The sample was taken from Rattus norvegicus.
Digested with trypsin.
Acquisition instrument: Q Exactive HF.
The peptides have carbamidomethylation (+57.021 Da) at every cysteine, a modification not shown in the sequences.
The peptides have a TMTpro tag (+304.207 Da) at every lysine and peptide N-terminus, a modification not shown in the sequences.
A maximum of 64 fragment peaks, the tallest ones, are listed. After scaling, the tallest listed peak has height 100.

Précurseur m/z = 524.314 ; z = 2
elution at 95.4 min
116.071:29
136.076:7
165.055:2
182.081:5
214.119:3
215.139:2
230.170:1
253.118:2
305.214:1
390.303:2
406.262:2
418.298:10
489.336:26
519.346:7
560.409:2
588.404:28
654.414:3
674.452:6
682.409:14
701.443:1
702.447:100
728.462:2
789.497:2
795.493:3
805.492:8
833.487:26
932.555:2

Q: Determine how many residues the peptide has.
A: Number of residues: 7.

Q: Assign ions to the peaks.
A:
116.071: y1+
215.139: y2+
418.298: b1+
489.336: b2+
588.404: b3+
702.447: b4+
833.487: b5+
932.555: b6+
390.303: a1+
560.409: a3+
674.452: a4+
805.492: a5+
214.119: VN internal
305.214: whole tag

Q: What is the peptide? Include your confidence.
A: LAVNMVP (prob. 99%)

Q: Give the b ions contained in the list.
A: b1, b2, b3, b4, b5 and b6.

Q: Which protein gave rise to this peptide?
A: Tubulin beta-3 chain (Tubb3, Q4QRB4), residues 253 to 259 (shared; other genes: 9).

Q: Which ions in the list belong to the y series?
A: y1 and y2.